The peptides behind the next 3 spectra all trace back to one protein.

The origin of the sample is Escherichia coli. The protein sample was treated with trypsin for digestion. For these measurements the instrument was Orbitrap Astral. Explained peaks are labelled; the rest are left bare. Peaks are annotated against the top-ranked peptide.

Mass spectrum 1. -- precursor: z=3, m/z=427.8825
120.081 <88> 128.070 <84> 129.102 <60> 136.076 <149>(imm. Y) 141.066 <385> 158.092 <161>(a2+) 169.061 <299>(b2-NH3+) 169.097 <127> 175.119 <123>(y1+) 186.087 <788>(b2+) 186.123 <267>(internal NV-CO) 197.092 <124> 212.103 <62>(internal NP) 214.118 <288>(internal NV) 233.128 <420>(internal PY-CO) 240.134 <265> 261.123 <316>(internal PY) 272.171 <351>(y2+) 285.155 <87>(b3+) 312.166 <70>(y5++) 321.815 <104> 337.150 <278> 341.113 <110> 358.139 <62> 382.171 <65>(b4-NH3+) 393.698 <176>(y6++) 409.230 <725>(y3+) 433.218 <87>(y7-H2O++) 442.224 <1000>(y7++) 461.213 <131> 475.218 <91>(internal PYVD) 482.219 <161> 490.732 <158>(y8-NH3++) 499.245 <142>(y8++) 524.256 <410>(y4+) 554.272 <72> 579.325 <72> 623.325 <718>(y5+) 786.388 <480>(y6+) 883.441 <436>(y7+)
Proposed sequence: ANVNPYVDHPR
Confidence: confident

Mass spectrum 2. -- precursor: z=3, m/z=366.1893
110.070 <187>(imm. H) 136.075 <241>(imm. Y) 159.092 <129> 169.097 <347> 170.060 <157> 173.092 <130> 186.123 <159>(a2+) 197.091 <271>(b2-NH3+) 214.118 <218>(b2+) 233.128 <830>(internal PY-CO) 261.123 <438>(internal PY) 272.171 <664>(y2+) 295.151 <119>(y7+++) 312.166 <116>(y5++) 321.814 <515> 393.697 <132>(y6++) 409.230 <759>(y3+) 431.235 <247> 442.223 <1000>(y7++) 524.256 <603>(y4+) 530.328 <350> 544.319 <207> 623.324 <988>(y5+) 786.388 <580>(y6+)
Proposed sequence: VNPYVDHPR
Confidence: confident

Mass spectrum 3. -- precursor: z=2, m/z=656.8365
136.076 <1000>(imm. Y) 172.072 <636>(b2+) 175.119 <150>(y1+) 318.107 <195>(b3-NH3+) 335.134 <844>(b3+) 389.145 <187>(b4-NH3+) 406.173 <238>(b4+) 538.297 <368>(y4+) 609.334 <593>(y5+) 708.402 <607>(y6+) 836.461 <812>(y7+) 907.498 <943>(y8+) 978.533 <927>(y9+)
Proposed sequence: NGYAAQVASLYR
Confidence: confident

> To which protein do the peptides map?
Protein-methionine-sulfoxide reductase catalytic subunit MsrP (msrP, P76342).

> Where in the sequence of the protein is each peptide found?
ANVNPYVDHPR (279-289), VNPYVDHPR (281-289), NGYAAQVASLYR (315-326).

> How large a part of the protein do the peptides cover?
7% of the protein: 23 of 334 residues.